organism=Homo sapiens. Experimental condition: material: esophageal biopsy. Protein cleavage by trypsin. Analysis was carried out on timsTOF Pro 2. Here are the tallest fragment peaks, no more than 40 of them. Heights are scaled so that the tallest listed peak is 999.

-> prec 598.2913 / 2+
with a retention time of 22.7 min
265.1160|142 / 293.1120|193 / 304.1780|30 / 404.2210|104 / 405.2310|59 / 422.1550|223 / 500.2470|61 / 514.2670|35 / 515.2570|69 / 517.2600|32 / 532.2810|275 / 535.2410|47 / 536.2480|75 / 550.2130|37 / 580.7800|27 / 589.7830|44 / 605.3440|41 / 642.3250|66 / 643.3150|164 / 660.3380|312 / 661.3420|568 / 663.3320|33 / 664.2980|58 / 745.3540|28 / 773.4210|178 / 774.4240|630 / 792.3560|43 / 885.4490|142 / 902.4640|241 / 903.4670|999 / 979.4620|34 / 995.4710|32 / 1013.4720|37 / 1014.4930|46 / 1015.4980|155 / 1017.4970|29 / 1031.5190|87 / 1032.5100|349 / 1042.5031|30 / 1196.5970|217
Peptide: YEELQQTAGR isolated at M+1 [90%]; YEEQELKEK [5%]
Another sequence also explains some of the peaks.
PTMs: none
Elemental formula: C50H79N15O19
Assigned peaks under the best match:
265.1160|142 (a2) / 293.1120|193 (b2) / 304.1780|30 (none) / 404.2210|104 (y4) / 405.2310|59 (none) / 422.1550|223 (b3) / 500.2470|61 (none) / 514.2670|35 (y5-18) / 515.2570|69 (y5-17) / 517.2600|32 (none) / 532.2810|275 (y5) / 535.2410|47 (b4) / 536.2480|75 (b4 13C) / 550.2130|37 (none) / 580.7800|27 (none) / 589.7830|44 (none) / 605.3440|41 (none) / 642.3250|66 (y6-18) / 643.3150|164 (y6-17) / 660.3380|312 (y6) / 661.3420|568 (y6 13C) / 663.3320|33 (none) / 664.2980|58 (none) / 745.3540|28 (none) / 773.4210|178 (y7) / 774.4240|630 (y7 13C) / 792.3560|43 (none) / 885.4490|142 (none) / 902.4640|241 (y8) / 903.4670|999 (y8 13C) / 979.4620|34 (none) / 995.4710|32 (none) / 1013.4720|37 (none) / 1014.4930|46 (none) / 1015.4980|155 (none) / 1017.4970|29 (none) / 1031.5190|87 (none) / 1032.5100|349 (none) / 1042.5031|30 (none) / 1196.5970|217 (none)